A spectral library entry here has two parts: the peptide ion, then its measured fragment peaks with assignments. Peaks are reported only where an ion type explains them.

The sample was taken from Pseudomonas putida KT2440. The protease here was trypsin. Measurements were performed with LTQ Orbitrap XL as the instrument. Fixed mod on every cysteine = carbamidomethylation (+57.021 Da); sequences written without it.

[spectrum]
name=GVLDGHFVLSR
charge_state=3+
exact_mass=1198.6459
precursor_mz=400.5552
|m/z|RelativeIntensity|assignment|
|---|---|---|
|86.097|88|immonium L/I|
|110.071|13|immonium H|
|120.081|3|immonium F|
|129.102|100|a2|
|157.096|9|b2|
|175.118|16|y1|
|379.719|9|y6²⁺|
|408.228|6|y7²⁺|
|465.741|19|y8²⁺|
|474.301|10|y4|
|522.286|18|y9²⁺|
|621.368|31|y5|
Assignment confidence: 0.99